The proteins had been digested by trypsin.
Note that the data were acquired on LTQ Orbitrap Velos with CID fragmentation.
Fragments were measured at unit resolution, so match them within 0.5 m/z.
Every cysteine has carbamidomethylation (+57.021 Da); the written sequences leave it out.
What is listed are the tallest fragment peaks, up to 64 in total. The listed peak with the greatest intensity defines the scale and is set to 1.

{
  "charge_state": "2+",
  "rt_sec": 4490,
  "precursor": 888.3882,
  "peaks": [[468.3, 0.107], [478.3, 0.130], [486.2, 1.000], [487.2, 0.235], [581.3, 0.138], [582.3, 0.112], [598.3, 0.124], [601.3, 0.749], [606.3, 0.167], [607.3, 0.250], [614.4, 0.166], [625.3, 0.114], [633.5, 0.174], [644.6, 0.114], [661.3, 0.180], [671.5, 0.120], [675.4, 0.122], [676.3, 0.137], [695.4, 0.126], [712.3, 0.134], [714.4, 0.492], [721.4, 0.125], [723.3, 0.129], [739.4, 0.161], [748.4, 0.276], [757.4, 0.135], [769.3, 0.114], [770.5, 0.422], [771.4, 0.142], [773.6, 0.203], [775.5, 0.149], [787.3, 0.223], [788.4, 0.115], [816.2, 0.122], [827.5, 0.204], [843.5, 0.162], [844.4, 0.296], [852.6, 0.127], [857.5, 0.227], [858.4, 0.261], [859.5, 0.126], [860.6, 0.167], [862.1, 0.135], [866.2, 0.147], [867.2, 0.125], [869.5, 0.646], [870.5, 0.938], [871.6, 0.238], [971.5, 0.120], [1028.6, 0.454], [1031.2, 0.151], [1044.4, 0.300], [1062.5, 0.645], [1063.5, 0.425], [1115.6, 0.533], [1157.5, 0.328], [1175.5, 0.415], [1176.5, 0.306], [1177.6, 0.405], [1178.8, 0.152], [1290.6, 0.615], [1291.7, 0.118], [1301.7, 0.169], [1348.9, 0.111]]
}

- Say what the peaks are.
  486.2 (y5), 601.3 (y6), 714.4 (y7), 827.5 (y8), 971.5 (y10), 1028.6 (y11), 1115.6 (y12), 1301.7 (y13), 773.6 (y15^2), 661.3 (b5), 748.4 (b6), 1062.5 (b10), 1175.5 (b11), 1290.6 (b12), 468.3 (y5-18), 787.3 (b7-18), 844.4 (b8-18), 1044.4 (b10-18), 1157.5 (b11-18), 487.2 (y5 13C), 788.4 (b7-18 13C), 1063.5 (b10 13C), 1176.5 (b11 13C), 1291.7 (b12 13C)

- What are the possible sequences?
  DDDEWSGGSILDPANGK
Match probability: 99%